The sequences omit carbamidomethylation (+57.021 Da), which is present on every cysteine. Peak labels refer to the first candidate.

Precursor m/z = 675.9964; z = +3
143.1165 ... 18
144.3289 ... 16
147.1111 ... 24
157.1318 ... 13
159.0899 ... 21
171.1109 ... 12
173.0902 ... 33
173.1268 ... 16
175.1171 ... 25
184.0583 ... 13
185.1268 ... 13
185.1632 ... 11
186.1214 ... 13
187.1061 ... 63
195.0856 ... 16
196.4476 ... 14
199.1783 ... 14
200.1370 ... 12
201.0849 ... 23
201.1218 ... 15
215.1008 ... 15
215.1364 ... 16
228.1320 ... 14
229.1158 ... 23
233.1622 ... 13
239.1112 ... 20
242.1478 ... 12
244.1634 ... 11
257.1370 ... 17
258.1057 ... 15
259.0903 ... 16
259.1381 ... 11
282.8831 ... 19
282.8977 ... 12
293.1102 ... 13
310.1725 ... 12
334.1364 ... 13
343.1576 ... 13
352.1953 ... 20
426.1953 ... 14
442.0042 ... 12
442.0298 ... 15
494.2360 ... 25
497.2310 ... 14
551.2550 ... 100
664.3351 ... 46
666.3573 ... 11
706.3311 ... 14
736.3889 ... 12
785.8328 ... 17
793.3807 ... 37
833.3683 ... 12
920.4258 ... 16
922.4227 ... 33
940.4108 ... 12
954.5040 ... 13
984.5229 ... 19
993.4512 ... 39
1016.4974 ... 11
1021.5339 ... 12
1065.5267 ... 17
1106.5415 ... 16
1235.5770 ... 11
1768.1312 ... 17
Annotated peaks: 175.1171 [y1 +R], 494.2360 [y4 +SMT], 551.2550 [y5 +G], 664.3351 [y6 +L], 793.3807 [y7 +E], 922.4227 [y8 +E], 993.4512 [y9 +A], 497.2310 [y9²⁺], 1106.5415 [y10 +I], 1235.5770 [y11 +E], 215.1008 [b2 +DV], 343.1576 [b3 +Q], 920.4258 [b8], 259.1381 [y2-NH3], 239.1112 [y4-NH3²⁺], 426.1953 [b4-H2O], 187.1061 [a2], 143.1165 [int(LG-CO)], 157.1318 [int(AL-CO)], 171.1109 [int(LG)], 173.0902 [int(TA)], 185.1268 [int(AL)], 200.1370 [int(VQ-CO)], 201.0849 [int(AE)], 228.1320 [int(VQ)], 259.0903 [int(EE)], 293.1102 [int(YE)]
Best hit: DVQTALYEIAEELGSMTR
Probability correct: 0.99
Modifications: none
Error: -2.5 ppm
Intensity explained: 55%
Bond coverage: 11 of 17
Protein's organism: Sparus aurata

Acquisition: This one is from Sparus aurata. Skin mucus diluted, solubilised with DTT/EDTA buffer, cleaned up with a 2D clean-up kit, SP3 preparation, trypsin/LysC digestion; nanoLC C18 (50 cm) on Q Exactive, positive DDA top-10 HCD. Sample conditions: material: skin mucus; treatment: repeated net-handling. The peptides come from proteins digested with trypsin. Spectrometer: Q Exactive.